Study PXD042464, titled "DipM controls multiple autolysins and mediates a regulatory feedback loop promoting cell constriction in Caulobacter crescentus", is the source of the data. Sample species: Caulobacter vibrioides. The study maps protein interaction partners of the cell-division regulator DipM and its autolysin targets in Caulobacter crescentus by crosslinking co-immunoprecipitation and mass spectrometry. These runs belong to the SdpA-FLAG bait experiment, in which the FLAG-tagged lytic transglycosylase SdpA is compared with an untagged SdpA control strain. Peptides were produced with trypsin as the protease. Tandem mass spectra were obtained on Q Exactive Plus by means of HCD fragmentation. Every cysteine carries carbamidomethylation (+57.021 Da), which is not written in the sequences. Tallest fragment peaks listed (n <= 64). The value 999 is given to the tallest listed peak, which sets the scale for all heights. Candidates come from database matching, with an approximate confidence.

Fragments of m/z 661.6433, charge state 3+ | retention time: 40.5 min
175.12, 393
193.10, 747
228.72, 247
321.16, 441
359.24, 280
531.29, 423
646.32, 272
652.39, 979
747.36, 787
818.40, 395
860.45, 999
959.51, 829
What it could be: {"AGGYDADDMKVLTDGDALR": "90%"}
Modified residues: none; Monoisotopic mass: 1981.9051 Da; Matched intensity: 59%; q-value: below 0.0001; Protein: Nucleotidyltransferase family protein (CCNA_01210, A0A0H3C7D9); Precursor neutral mass: 1981.908 Da; Residues whose order the peaks leave open: A1-K10, G15-D16, A17-L18
Fragment assignments:
175.12, 393 "y1"
193.10, 747 "?"
228.72, 247 "?"
321.16, 441 "?"
359.24, 280 "y3"
531.29, 423 "y5"
646.32, 272 "y6"
652.39, 979 "?"
747.36, 787 "y7"
818.40, 395 "?"
860.45, 999 "y8"
959.51, 829 "y9"